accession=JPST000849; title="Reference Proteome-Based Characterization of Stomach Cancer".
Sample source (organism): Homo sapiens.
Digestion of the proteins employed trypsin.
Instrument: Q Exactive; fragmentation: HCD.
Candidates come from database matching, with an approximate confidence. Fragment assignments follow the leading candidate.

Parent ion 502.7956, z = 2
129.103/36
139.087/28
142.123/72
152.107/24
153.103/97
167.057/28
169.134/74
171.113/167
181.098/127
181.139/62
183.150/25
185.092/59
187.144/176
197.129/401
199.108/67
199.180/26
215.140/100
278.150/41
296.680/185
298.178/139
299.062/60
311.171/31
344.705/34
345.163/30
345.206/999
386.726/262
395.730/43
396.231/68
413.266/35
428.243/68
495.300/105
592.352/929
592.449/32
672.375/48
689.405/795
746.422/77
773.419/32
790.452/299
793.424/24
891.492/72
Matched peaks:
* 181.14 = y1 +R(+6.02)
* 396.23 = y3 +NT
* 495.30 = y4 +V
* 592.35 = y5 +P
* 296.68 = y5(2+)
* 689.41 = y6 +P
* 345.21 = y6(2+)
* 790.45 = y7 +T
* 395.73 = y7(2+)
* 215.14 = b2 +LT
* 672.38 = y6-NH3
* 386.73 = y7-H2O(2+)
* 197.13 = b2-H2O
* 298.18 = b3-H2O
* 187.14 = a2
* 171.11 = int TP-CO
* 181.10 = int TP-H2O
* 199.11 = int TP
* 311.17 = int PVN
Sequence: LTTPPVNTR(+6.02), probability 99%
Chemical formula: C37[13C]6H75N13O14
Calculated mass: 1003.5758 Da
Error: +0.9 ppm
Neutral mass: 1003.577 Da